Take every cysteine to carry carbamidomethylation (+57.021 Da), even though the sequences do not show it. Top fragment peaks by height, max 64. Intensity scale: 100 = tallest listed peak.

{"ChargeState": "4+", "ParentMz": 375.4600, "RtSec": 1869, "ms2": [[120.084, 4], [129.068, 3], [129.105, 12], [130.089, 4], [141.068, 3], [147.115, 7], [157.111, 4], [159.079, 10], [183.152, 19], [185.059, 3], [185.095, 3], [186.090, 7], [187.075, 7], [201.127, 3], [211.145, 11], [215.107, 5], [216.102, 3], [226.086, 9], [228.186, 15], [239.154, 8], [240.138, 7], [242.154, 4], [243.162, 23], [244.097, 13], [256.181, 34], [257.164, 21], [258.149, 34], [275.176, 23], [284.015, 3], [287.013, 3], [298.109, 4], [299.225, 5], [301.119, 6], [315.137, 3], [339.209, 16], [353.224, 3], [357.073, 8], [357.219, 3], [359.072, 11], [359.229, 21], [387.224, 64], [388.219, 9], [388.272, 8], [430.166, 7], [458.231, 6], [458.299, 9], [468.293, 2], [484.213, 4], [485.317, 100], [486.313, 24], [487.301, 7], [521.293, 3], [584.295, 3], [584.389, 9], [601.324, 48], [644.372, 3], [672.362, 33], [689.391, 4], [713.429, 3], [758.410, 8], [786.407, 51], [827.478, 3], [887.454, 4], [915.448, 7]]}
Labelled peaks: 147.115 [y1 +K], 275.176 [y2 +Q], 485.317 [y4 +PI], 243.162 [y4^2], 584.389 [y5 +V], 713.429 [y6 +E], 357.219 [y6^2], 827.478 [y7 +N], 256.181 [b2 +RV], 387.224 [b3 +M], 601.324 [b5 +VD], 672.362 [b6 +A], 786.407 [b7 +N], 915.448 [b8 +E], 458.231 [b8^2], 129.105 [y1-H2O], 130.089 [y1-NH3], 257.164 [y2-H2O], 258.149 [y2-NH3], 468.293 [y4-NH3], 239.154 [b2-NH3], 584.295 [b5-NH3], 228.186 [a2], 359.229 [a3], 758.410 [a7], 887.454 [a8], 159.079 [internal DA-CO], 186.090 [internal AN], 187.075 [internal DA], 215.107 [internal VD], 216.102 [internal NE-CO], 226.086 [internal NE-H2O], 242.154 [internal IQ], 244.097 [internal NE], 301.119 [internal DAN], 315.137 [internal ANE], 339.209 [internal PIQ], 430.166 [internal DANE]
Interpretation: RVMVDANEVPIQK (very high, 99%)
Theoretical neutral mass: 1497.7973 Da; Explained intensity: 79%; Bond coverage: 9 of 12; Source protein: Glycine amidinotransferase, mitochondrial (GATM, P50440); Protein's organism: Homo sapiens

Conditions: Source species: Homo sapiens. Peptides were produced with trypsin as the protease. Fragmentation used: HCD.